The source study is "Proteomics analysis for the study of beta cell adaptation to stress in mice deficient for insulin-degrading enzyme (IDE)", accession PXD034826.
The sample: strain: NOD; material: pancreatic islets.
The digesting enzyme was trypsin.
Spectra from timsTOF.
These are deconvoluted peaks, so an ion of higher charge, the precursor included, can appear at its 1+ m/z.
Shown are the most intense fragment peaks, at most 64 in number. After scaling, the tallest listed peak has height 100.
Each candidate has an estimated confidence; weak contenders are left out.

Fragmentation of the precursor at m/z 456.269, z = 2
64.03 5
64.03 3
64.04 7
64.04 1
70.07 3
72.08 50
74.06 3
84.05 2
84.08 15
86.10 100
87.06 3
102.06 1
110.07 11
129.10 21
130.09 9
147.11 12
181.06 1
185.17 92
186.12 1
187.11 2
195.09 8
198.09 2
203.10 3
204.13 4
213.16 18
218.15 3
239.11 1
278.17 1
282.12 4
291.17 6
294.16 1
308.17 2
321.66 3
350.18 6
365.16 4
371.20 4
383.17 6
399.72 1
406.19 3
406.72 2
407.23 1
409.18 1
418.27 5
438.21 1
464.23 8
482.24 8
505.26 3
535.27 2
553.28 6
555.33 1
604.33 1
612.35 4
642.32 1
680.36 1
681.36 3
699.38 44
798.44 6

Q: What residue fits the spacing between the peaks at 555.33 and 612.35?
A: The interval measures 57.02 and matches glycine (G), residue mass 57.02.

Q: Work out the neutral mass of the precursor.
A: Result 910.523 Da; calc: (m/z − 1.00728) × 2.

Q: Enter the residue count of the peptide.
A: 9 residues.

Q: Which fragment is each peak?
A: V immonium = 72.08, T immonium = 74.06, K-NH3 immonium = 84.08, L/I immonium = 86.10, H immonium = 110.07, y1-H2O = 129.10, y1-NH3 = 130.09, y1 = 147.11, a2 = 185.17, int VS = 187.11, int GH = 195.09, b2 = 213.16, y2 = 218.15, int HT = 239.11, y5^2 = 278.17, int SGH = 282.12, int SGHT = 383.17, y4 = 418.27, y5 = 555.33, y6 = 612.35, y7-H2O = 681.36, y7 = 699.38, y8 = 798.44

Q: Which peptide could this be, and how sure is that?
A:
1. LVSGHTVAK	near certain

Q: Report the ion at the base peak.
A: m/z 86.10 represents L/I immonium, namely the immonium ion of leucine or isoleucine.